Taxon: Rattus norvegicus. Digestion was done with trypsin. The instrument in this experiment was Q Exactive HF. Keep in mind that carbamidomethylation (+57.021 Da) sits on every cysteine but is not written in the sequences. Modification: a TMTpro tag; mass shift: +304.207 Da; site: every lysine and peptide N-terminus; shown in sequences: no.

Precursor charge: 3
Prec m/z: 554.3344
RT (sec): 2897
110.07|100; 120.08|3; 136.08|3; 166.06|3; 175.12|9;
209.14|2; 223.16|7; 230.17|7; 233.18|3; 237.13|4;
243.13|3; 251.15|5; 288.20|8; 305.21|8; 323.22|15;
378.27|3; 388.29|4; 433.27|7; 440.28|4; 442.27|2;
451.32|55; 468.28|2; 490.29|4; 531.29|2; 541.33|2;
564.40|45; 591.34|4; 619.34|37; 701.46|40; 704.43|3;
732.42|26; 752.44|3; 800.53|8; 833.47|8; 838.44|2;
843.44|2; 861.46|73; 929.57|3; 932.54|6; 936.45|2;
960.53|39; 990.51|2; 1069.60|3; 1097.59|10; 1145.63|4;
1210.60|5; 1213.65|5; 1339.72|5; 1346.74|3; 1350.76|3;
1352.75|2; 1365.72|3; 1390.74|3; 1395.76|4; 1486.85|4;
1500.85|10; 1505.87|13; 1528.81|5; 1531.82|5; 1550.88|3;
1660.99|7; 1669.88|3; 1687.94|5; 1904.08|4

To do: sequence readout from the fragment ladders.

The precursor at m/z 554.3344, charge 3+, has a neutral mass of 1659.981 Da.

y-ion series, C-terminus onward, starting at 19.018 (water plus a proton):
y1 451.32: +432.30 = K(+304.21)
y2 564.40: +113.08 = L/I
y3 701.46: +137.06 = H
y4 800.53: +99.07 = V
y5 929.57: +129.04 = E
Last y ion to whole peptide (MH+): 731.42 = an open gap

Reading from the N-terminal end, the b series starts at a proton (1.007):
b1 433.27: +432.26 = Q with the terminal +304.21
b2 490.29: +57.02 = G
b3 619.34: +129.05 = E
b4 732.42: +113.08 = L/I
b5 861.46: +129.04 = E
b6 960.53: +99.07 = V
b7 1097.59: +137.06 = H
From the last b ion up to MH+ less water: 545.39 = maybe K(+304.21) + L/I; order not shown

Match = QGELEVHIK, mass (calc.) = 1659.981 Da. These steps cannot tell L from I.

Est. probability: 99%
Annotated peaks:
110.07	immonium H
209.14	int(VH-28)
223.16	int(HI-28)
237.13	int(VH)
243.13	int(EL)
251.15	int(HI)
305.21	intact tag
433.27	b1
451.32	y1
490.29	b2
564.40	y2
591.34	a3
619.34	b3
701.46	y3
704.43	a4
732.42	b4
800.53	y4
833.47	a5
861.46	b5
929.57	y5
932.54	a6
960.53	b6
1069.60	a7
1097.59	b7
1660.99	parent